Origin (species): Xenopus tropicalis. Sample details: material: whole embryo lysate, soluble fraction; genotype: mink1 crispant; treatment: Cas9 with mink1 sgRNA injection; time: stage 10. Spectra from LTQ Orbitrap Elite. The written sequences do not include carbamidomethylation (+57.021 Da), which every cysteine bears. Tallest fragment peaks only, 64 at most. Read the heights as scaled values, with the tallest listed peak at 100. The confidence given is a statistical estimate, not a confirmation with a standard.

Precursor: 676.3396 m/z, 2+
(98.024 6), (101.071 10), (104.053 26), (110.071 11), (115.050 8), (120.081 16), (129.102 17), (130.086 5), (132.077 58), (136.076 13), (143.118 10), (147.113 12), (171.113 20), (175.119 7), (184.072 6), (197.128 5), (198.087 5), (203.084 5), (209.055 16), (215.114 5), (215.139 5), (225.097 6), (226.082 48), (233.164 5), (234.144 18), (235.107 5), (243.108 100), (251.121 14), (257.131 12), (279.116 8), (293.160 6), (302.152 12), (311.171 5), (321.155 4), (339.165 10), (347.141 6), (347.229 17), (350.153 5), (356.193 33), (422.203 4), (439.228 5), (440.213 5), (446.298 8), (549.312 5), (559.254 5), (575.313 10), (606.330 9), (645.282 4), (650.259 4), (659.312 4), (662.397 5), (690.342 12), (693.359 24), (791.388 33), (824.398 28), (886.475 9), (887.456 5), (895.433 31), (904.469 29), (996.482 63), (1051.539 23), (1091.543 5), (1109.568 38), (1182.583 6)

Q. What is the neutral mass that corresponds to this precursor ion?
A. First m/z − 1.00728, then × 2: 1350.665 Da.

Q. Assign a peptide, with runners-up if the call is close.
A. NQLTAMSCVLSK (prob. 99%)

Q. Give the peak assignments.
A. 147.11 [y1 +K] | 234.14 [y2 +S] | 347.23 [y3 +L] | 446.30 [y4 +V] | 606.33 [y5 +C] | 693.36 [y6 +S] | 824.40 [y7 +M] | 895.43 [y8 +A] | 996.48 [y9 +T] | 1109.57 [y10 +L] | 243.11 [b2 +NQ] | 356.19 [b3 +L] | 659.31 [b6 +TAM] | 129.10 [y1-18] | 130.09 [y1-17] | 225.10 [b2-18] | 226.08 [b2-17] | 339.17 [b3-17] | 439.23 [b4-18] | 440.21 [b4-17] | 215.11 [a2] | 197.13 [int(LT-18)] | 203.08 [int(AM)] | 215.14 [int(LT)] | 347.14 [int(SCV)] | 101.07 [immonium Q] | 104.05 [immonium M]

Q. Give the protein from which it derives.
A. Eukaryotic translation initiation factor 3 subunit A (eif3a, A4II09), residues 521 to 532.

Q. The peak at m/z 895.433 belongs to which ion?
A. The ion observed at m/z 895.433 is y8. It represents the last 8 residues (AMSCVLSK), charge 1+.

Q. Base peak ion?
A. The identity of the m/z 243.108 peak is b2: the first 2 residues (NQ), charge 1+.

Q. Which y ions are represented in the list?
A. y1, y2, y3, y4, y5, y6, y7, y8, y9 and y10.